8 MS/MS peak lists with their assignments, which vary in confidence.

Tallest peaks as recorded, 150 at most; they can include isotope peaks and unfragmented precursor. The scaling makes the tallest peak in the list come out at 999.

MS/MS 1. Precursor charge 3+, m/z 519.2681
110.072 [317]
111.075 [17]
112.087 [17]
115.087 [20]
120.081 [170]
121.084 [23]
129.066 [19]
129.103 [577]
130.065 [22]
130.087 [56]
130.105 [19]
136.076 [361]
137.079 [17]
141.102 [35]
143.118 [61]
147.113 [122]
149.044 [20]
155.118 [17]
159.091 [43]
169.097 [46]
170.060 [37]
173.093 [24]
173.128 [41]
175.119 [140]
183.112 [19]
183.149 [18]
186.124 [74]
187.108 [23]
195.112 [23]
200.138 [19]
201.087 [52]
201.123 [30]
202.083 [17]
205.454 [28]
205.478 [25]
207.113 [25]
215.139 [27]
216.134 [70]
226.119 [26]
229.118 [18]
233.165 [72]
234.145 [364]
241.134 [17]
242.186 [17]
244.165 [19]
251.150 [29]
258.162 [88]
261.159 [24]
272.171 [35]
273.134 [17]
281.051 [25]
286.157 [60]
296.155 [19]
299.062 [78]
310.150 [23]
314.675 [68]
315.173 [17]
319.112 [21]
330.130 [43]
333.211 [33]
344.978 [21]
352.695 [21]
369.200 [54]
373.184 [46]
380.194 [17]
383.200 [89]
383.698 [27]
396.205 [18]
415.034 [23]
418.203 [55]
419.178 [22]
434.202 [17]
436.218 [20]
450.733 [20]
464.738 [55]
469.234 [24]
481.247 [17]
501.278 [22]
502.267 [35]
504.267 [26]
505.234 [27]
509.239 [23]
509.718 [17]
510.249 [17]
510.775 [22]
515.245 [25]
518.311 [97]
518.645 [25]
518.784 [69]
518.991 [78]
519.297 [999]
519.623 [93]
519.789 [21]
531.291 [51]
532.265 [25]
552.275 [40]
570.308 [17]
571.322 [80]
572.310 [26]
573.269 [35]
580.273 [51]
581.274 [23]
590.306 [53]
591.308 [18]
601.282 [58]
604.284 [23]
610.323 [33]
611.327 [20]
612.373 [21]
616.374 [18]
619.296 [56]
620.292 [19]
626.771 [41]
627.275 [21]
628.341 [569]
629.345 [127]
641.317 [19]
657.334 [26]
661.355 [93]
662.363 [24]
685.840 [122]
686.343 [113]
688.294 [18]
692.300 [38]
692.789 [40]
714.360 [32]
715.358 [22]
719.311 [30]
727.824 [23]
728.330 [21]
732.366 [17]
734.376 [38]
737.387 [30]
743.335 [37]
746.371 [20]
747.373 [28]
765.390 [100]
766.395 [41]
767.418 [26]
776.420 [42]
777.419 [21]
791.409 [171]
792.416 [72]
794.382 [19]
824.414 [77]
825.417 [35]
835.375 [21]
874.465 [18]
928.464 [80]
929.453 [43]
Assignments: 147.113 y1; 590.306 y5; 661.355 y6; 824.414 y7; 419.178 b4; 532.265 b5; 619.296 b6; 310.150 b6 2+; 129.103 y1-H2O; 130.087 y1-NH3; 242.186 y2-H2O; 572.310 y5-H2O; 201.087 b4-H2O 2+; 601.282 b6-H2O; 714.360 b7-H2O; 504.267 a5; 110.072 immonium H; 136.076 immonium Y; 111.075 immonium H iso1; 130.105 y1-H2O iso1; 137.079 immonium Y iso1; 591.308 y5 iso1; 662.363 y6 iso1; 715.358 b7-H2O iso1; 825.417 y7 iso1
Ranking:
1. GSHHLSIYAENSLK (prob. 90%)
Matched intensity: 24%
Stretches of unproven order: G1-H4, E10-L13

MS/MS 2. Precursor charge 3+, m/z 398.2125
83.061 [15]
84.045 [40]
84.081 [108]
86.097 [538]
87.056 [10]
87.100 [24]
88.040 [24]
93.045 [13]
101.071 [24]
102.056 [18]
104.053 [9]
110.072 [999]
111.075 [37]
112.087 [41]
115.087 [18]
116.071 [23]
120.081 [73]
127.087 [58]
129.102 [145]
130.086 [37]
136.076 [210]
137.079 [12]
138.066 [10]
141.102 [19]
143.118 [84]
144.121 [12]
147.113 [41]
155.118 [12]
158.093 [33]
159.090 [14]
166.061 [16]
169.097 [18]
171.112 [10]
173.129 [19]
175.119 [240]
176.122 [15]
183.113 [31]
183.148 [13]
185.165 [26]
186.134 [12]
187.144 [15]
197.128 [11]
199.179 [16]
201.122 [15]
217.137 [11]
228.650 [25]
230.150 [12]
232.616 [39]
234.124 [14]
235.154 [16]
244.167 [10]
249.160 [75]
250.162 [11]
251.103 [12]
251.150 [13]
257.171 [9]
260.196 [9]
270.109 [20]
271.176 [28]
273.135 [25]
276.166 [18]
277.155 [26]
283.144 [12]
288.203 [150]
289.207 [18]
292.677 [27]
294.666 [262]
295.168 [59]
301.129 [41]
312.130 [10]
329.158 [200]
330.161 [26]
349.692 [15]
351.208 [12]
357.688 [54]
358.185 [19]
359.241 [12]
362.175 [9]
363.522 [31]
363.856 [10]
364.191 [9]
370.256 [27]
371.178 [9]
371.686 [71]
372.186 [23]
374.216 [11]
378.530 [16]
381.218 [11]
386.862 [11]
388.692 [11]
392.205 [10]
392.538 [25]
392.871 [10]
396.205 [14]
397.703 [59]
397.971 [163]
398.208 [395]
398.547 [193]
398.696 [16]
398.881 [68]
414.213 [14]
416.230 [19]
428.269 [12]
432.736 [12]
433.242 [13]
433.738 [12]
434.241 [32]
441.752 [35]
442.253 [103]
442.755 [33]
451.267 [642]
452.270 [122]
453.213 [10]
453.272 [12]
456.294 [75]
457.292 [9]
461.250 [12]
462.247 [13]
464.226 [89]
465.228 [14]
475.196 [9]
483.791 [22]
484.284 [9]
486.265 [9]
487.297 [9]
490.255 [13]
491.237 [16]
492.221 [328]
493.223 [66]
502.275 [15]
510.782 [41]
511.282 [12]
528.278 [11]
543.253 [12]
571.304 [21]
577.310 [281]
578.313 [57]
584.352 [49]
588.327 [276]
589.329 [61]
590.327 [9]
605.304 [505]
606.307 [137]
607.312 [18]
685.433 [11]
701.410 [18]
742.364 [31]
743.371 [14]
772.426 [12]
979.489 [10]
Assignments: 175.119 y1; 288.203 y2; 451.267 y3; 588.327 y4; 294.666 y4 2+; 701.410 y5; 351.208 y5 2+; 432.736 y6 2+; 490.255 y7 2+; 329.158 b2; 492.221 b3; 605.304 b4; 742.364 b5; 371.686 b5 2+; 453.213 b6 2+; 158.093 y1-NH3; 271.176 y2-NH3; 434.241 y3-NH3; 571.304 y4-NH3; 312.130 b2-NH3; 475.196 b3-NH3; 186.134 a1; 464.226 a3; 577.310 a4; 392.205 p-H2O 3+; 392.538 p-NH3 3+; 249.160 internal YL-CO; 251.150 internal LH; 273.135 internal HY-CO; 277.155 internal YL; 301.129 internal HY; 414.213 internal YLH; 86.097 immonium L/I; 88.040 immonium D; 110.072 immonium H; 112.087 immonium R-NH3; 136.076 immonium Y; 87.100 immonium L/I iso1; 111.075 immonium H iso1; 137.079 immonium Y iso1; 176.122 y1 iso1; 250.162 internal YL-CO iso1; 289.207 y2 iso1; 295.168 y4 2+ iso1; 330.161 b2 iso1; 372.186 b5 2+ iso1; 392.871 p-NH3 3+ iso1; 433.242 y6 2+ iso1; 452.270 y3 iso1; 453.272 y3 iso2; 465.228 a3 iso1; 493.223 b3 iso1; 578.313 a4 iso1; 589.329 y4 iso1; 606.307 b4 iso1; 607.312 b4 iso2; 743.371 b5 iso1
Ranking:
1. (cam)-RDYLHYIR (prob. 85%)
2. none of these (prob. 15%)
Matched intensity: 67%
Source protein: Small ribosomal subunit protein uS17 (RPS11, P62280)
Location: 90-97
Stretches of unproven order: none

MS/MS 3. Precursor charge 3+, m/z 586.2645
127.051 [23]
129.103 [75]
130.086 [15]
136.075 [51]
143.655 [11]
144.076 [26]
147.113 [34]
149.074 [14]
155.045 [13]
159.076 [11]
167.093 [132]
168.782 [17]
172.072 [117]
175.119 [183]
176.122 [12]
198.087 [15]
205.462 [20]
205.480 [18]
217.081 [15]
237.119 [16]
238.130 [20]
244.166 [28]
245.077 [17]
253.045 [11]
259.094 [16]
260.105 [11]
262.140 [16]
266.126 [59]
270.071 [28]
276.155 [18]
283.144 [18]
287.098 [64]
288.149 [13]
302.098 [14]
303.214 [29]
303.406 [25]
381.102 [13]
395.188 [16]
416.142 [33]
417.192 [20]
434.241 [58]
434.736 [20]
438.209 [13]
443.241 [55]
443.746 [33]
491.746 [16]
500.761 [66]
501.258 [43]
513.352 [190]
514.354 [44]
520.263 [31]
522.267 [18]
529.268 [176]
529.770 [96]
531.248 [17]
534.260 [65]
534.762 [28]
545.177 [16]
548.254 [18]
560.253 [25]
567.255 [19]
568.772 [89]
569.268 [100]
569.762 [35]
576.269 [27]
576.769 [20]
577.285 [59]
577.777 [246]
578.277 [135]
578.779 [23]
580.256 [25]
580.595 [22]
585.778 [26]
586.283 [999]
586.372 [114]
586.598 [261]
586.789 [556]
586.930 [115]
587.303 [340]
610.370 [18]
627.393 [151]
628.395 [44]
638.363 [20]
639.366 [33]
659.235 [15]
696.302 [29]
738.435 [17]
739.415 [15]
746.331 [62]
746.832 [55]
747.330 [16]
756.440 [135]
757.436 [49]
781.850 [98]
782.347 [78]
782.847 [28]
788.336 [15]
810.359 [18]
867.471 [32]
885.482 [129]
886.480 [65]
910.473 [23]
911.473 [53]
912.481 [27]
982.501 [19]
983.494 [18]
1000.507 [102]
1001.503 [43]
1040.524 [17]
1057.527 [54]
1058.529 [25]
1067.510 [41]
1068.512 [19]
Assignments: 175.119 y1; 288.149 y4 2+; 417.192 y6 2+; 531.248 y8 2+; 746.331 y12 2+; 781.850 y13 2+; 266.126 b2; 438.209 b4; 567.255 b5; 696.302 b6; 167.093 a1; 238.130 a2; 580.256 p-H2O 3+; 176.122 y1 iso1; 580.595 p-H2O 3+ iso1; 746.832 y12 2+ iso1; 747.330 y12 2+ iso2; 782.347 y13 2+ iso1; 782.847 y13 2+ iso2
Ranking:
1. (cam)-HATAEEVEEEERDR (prob. 65%)
2. none of these (prob. 35%)

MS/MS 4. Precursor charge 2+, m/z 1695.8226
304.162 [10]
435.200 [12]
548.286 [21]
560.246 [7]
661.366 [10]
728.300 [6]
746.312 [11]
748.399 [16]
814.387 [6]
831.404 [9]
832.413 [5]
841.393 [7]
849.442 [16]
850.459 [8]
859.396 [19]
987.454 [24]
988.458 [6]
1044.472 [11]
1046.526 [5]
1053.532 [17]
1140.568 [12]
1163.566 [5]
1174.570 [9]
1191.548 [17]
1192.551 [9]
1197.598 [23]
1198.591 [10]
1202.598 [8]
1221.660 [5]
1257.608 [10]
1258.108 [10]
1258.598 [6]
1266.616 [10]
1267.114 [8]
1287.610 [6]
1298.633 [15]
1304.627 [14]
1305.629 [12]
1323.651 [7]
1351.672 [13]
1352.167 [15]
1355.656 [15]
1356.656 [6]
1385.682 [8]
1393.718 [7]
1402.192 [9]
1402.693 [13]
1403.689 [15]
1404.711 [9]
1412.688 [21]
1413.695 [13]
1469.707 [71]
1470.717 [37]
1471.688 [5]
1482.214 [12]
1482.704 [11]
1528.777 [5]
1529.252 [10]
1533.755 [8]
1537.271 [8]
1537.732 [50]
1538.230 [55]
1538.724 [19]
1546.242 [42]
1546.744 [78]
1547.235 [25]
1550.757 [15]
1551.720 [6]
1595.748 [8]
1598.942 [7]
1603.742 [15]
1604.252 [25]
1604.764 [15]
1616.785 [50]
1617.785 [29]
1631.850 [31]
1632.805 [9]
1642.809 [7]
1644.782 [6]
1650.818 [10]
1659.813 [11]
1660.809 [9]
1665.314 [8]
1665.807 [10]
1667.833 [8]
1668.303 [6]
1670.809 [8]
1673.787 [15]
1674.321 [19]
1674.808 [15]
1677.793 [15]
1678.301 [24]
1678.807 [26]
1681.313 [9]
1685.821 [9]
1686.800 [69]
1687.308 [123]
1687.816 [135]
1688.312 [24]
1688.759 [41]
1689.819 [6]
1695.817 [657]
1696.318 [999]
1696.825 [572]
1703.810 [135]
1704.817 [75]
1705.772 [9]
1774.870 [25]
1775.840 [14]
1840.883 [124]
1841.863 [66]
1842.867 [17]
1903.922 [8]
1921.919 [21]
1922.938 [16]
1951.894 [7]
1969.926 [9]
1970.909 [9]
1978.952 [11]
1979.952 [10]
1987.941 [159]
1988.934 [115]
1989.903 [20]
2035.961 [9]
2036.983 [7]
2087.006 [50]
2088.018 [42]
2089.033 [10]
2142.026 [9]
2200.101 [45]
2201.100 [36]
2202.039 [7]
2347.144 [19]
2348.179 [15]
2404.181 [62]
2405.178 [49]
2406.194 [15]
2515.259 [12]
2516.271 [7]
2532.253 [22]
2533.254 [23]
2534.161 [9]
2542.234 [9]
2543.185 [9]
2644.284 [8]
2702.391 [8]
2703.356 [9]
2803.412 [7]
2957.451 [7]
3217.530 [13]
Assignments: 304.162 y2; 435.200 y3; 548.286 y4; 661.366 y5; 748.399 y6; 849.442 y7; 1053.532 y9; 1140.568 y10; 1197.598 y11; 1298.633 y12; 1355.656 y13; 1412.688 y14; 1469.707 y15; 1616.785 y16; 1703.810 y17; 1603.742 y30 2+; 1774.870 b16; 1921.919 b17; 1978.952 b18; 2035.961 b19; 2542.234 b25; 1685.821 y17-H2O; 1841.863 y18-H2O; 1989.903 y19-NH3; 2644.284 y25-NH3; 1670.809 b15-NH3; 1903.922 b17-H2O; 1686.800 p-H2O 2+; 1695.817 p 2+; 1198.591 y11 iso1; 1356.656 y13 iso1; 1413.695 y14 iso1; 1470.717 y15 iso1; 1604.252 y30 2+ iso1; 1604.764 y30 2+ iso2; 1617.785 y16 iso1; 1687.308 p-H2O 2+ iso1; 1687.816 p-H2O 2+ iso2; 1688.312 p-H2O 2+ iso3; 1696.318 p 2+ iso1; 1696.825 p 2+ iso2; 1704.817 y17 iso1; 1842.867 y18-H2O iso1; 1922.938 b17 iso1; 1979.952 b18 iso1
Ranking:
1. LAEQC(pam)GGLQ(-nh3)GFLIFRSFGGGTGSGFTSLLMER (prob. 20%)
2. LAEQ(-nh3)C(pam)GGLQGFLIFRSFGGGTGSGFTSLLMER (prob. 15%)
3. none of these (prob. 65%)
Positional isomers that this scan does not fully resolve.

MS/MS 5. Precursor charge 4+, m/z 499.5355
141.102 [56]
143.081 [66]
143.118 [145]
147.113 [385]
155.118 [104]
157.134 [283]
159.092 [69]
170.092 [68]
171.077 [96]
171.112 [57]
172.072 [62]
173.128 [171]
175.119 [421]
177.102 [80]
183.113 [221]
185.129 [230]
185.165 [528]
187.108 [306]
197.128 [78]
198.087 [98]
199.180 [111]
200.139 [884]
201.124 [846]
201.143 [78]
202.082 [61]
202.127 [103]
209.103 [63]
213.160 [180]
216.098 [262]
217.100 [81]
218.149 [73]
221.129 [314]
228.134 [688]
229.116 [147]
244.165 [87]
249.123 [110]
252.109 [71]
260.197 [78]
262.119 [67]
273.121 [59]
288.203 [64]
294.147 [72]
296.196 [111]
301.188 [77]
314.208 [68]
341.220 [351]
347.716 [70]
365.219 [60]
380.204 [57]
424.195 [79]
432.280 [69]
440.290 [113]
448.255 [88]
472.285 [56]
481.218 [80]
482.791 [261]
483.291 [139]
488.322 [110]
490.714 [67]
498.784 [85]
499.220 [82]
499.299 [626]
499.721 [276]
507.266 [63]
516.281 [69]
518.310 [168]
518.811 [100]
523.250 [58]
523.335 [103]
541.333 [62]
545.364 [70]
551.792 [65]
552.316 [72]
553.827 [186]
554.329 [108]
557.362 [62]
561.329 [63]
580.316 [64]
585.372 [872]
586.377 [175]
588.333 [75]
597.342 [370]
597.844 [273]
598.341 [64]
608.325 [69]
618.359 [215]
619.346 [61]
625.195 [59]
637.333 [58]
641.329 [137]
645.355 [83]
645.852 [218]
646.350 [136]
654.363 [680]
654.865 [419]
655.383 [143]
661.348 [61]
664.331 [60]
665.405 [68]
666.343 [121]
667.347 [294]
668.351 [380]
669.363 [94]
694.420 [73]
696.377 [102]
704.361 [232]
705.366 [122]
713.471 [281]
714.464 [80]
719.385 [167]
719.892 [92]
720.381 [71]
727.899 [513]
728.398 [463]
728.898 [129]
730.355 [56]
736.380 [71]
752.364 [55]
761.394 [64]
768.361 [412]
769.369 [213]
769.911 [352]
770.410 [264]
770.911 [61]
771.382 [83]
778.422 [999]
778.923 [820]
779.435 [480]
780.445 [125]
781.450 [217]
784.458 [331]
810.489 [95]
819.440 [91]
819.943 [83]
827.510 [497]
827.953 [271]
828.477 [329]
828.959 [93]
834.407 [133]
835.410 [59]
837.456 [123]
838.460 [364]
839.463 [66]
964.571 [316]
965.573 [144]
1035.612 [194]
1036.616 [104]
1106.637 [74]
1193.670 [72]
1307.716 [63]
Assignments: 175.119 y1; 288.203 y2; 488.322 y4; 585.372 y5; 713.471 y6; 827.510 y7; 964.571 y8; 482.791 y8 2+; 1035.612 y9; 518.310 y9 2+; 1106.637 y10; 553.827 y10 2+; 1193.670 y11; 597.342 y11 2+; 1307.716 y12; 654.363 y12 2+; 727.899 y13 2+; 778.422 y14 2+; 827.953 y15 2+; 228.134 b2; 341.220 b3; 440.290 b4; 541.333 b5; 810.489 y7-NH3; 588.333 y11-H2O 2+; 645.355 y12-H2O 2+; 645.852 y12-NH3 2+; 719.385 y13-NH3 2+; 769.911 y14-NH3 2+; 819.440 y15-NH3 2+; 200.139 a2; 143.081 internal AA; 157.134 internal AL-CO; 173.128 internal VT-CO; 183.113 internal VT-H2O; 185.129 internal AL; 185.165 internal LV-CO; 201.124 internal VT; 202.082 internal NS; 209.103 internal AH; 213.160 internal LV; 221.129 internal TF-CO; 249.123 internal TF; 252.109 internal HN; 262.119 internal FN; 273.121 internal NSA; 296.196 internal LVT-H2O; 314.208 internal LVT; 380.204 internal HNK; 201.143 a2 iso1; 202.127 internal VT iso1; 483.291 y8 2+ iso1; 518.811 y9 2+ iso1; 554.329 y10 2+ iso1; 586.377 y5 iso1; 597.844 y11 2+ iso1; 598.341 y11 2+ iso2; 646.350 y12-NH3 2+ iso1; 654.865 y12 2+ iso1; 719.892 y13-NH3 2+ iso1; 728.398 y13 2+ iso1; 728.898 y13 2+ iso2; 770.410 y14-NH3 2+ iso1; 770.911 y14-NH3 2+ iso2; 778.923 y14 2+ iso1; 819.943 y15-NH3 2+ iso1; 965.573 y8 iso1; 1036.616 y9 iso1
Ranking:
1. (cam)-VALVTFNSAAHNKPSLIR (prob. 60%)
2. none of these (prob. 40%)

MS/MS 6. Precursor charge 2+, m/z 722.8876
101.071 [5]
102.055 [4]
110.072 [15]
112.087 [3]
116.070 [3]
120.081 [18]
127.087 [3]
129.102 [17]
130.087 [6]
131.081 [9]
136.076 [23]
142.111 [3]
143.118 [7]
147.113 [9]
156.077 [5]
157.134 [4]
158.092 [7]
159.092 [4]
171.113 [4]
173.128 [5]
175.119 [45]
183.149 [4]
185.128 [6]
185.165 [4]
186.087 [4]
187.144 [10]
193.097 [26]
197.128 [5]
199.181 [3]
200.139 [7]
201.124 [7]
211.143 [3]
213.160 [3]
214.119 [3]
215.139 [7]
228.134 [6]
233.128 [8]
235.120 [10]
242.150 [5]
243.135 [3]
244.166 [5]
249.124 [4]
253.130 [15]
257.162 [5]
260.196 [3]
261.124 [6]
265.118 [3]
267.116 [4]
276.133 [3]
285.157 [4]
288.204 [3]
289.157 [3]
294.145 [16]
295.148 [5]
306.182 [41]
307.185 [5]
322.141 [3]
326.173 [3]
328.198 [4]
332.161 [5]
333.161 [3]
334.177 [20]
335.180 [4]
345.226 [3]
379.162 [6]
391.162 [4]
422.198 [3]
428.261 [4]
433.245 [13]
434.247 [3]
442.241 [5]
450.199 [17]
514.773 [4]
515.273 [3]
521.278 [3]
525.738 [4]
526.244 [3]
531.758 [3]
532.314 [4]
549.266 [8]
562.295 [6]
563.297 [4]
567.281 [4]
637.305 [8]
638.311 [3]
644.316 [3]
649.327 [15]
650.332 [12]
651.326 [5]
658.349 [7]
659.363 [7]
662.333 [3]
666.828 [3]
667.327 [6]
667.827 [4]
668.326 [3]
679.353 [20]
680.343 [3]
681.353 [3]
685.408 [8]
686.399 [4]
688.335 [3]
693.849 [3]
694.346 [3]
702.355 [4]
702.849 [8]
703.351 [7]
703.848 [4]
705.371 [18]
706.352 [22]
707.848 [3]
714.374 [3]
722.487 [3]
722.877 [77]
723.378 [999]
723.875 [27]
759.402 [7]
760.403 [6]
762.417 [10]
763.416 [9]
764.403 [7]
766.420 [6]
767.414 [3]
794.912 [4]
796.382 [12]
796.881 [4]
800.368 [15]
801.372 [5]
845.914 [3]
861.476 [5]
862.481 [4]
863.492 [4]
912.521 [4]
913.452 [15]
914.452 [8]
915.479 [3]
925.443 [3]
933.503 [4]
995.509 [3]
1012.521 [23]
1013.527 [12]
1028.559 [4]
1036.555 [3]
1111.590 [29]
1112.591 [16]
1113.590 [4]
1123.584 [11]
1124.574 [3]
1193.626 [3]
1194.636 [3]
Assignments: 175.119 y1; 637.305 y5; 800.368 y6; 913.452 y7; 1012.521 y8; 1111.590 y9; 334.177 b2; 433.245 b3; 532.314 b4; 158.092 y1-NH3; 193.097 a1; 306.182 a2; 714.374 p-NH3 2+; 112.087 immonium R-NH3; 136.076 immonium Y; 307.185 a2 iso1; 335.180 b2 iso1; 434.247 b3 iso1; 638.311 y5 iso1; 801.372 y6 iso1; 914.452 y7 iso1; 1013.527 y8 iso1; 1112.591 y9 iso1; 1113.590 y9 iso2
Ranking:
1. (cam)-YLVVLYYNANR (prob. 65%)
2. none of these (prob. 35%)

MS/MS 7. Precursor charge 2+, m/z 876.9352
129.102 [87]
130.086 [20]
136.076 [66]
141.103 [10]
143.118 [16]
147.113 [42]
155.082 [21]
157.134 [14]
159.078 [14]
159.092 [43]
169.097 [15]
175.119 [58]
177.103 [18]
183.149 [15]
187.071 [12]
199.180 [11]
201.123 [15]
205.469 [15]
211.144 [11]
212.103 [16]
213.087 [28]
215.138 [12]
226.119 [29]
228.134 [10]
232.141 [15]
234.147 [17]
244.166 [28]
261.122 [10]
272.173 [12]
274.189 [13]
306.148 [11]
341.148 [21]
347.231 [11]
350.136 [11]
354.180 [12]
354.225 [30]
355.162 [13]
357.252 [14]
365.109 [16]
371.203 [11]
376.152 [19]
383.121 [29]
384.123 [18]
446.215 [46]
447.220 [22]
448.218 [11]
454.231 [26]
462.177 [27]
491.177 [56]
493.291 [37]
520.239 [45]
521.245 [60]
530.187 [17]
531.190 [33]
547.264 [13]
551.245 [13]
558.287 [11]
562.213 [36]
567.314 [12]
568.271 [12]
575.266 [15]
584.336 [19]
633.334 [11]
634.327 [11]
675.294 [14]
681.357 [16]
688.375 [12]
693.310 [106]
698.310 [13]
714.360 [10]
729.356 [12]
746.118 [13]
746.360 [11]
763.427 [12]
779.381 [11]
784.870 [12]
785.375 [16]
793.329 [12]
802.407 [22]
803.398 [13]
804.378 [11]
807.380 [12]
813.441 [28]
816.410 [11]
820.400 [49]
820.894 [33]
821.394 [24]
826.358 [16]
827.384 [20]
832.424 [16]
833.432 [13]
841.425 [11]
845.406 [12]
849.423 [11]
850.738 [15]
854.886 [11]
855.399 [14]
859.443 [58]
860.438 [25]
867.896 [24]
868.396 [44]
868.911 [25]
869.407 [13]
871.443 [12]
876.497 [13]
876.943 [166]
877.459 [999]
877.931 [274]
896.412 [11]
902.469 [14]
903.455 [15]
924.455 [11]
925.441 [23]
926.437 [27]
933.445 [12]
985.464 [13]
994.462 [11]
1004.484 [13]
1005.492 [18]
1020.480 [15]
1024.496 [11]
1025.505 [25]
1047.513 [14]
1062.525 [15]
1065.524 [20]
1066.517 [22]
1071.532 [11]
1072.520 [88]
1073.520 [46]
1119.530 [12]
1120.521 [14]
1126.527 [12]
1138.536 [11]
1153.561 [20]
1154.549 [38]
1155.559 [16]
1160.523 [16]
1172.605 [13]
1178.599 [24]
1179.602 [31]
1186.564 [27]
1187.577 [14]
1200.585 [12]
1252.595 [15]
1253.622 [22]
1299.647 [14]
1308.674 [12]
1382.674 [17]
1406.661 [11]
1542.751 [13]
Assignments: 175.119 y1; 446.215 y3; 698.310 y5; 826.358 y6; 925.441 y7; 1024.496 y8; 1153.561 y9; 1252.595 y10; 371.203 b3; 568.271 y9-H2O 2+; 157.134 a2; 159.092 immonium W; 447.220 y3 iso1; 926.437 y7 iso1; 1025.505 y8 iso1
Ranking:
1. ALWEVEVVQHDPC(pam)R at M+1 (prob. 60%)
2. none of these (prob. 40%)

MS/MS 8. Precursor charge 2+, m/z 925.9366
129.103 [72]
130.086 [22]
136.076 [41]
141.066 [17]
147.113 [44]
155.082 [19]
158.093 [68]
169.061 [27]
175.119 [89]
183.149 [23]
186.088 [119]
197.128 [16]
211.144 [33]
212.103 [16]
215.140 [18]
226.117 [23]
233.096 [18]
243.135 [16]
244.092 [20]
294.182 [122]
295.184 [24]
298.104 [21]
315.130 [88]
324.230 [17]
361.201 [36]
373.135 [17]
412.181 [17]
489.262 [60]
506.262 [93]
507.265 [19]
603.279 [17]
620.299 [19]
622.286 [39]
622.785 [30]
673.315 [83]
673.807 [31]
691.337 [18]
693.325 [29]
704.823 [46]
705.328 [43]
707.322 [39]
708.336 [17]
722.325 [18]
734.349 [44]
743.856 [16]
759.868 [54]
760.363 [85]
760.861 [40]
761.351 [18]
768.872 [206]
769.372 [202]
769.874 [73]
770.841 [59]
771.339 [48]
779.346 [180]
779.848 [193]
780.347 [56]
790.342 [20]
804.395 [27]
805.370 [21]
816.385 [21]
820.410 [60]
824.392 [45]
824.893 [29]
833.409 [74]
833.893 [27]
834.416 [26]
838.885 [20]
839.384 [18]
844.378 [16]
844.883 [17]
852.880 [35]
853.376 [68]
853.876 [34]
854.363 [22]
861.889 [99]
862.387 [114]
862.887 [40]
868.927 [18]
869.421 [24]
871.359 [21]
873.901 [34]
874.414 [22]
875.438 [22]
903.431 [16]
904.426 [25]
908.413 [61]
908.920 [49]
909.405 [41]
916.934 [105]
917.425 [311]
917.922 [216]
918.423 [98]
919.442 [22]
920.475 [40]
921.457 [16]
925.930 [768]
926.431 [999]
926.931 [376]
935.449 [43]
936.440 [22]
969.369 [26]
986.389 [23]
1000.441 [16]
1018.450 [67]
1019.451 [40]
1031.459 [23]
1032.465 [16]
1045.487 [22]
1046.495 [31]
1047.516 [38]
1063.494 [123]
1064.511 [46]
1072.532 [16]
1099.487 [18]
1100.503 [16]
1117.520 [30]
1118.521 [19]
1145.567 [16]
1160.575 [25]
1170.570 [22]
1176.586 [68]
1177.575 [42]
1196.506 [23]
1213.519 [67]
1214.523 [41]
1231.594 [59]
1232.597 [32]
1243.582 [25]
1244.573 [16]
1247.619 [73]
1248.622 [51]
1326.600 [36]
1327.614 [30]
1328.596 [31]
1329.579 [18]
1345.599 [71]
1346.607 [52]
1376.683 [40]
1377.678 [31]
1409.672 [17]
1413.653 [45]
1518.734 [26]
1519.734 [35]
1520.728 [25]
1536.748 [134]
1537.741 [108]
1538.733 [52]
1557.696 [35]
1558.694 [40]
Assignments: 147.113 y1; 294.182 y2; 506.262 y4; 620.299 y5; 734.349 y6; 833.409 y7; 986.389 y8; 1099.487 y9; 1213.519 y10; 1326.600 y11; 1536.748 y13; 768.872 y13 2+; 186.088 b2; 315.130 b3; 412.181 b4; 1018.450 b9; 1117.520 b10; 1345.599 b12; 1557.696 b14; 129.103 y1-H2O; 130.086 y1-NH3; 603.279 y5-NH3; 816.385 y7-NH3; 969.369 y8-NH3; 1196.506 y10-NH3; 1518.734 y13-H2O; 759.868 y13-H2O 2+; 760.363 y13-NH3 2+; 824.392 y14-H2O 2+; 169.061 b2-NH3; 298.104 b3-NH3; 1000.441 b9-H2O; 1328.596 b12-NH3; 158.093 a2; 916.934 p-H2O 2+; 917.425 p-NH3 2+; 925.930 p 2+; 183.149 internal PL-CO; 211.144 internal PL; 212.103 internal NP; 324.230 internal PLI; 295.184 y2 iso1; 507.265 y4 iso1; 760.861 y13-NH3 2+ iso1; 769.372 y13 2+ iso1; 769.874 y13 2+ iso2; 824.893 y14-H2O 2+ iso1; 834.416 y7 iso1; 917.922 p-NH3 2+ iso1; 918.423 p-NH3 2+ iso2; 926.431 p 2+ iso1; 926.931 p 2+ iso2; 1019.451 b9 iso1; 1118.521 b10 iso1; 1214.523 y10 iso1; 1327.614 y11 iso1; 1346.607 b12 iso1; 1519.734 y13-H2O iso1; 1520.728 y13-H2O iso2; 1537.741 y13 iso1; 1538.733 y13 iso2; 1558.694 b14 iso1
Ranking:
1. NAEPLINLDVNNPDFK + a calcium ion in place of two protons (+37.947 Da) (site open) (prob. 90%)
Source protein: RNA transcription, translation and transport factor protein (RTRAF, Q9Y224)
Location: 116-131

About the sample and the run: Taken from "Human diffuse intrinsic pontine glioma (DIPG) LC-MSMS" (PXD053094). Taxonomy: Homo sapiens. Sample conditions: material: anti-Flag immunoprecipitate from whole-cell lysate; extract: Flag affinity pull-down, SDS-PAGE gel bands. Proteins were proteolysed with trypsin. Instrument and fragmentation method: Q Exactive HF, HCD.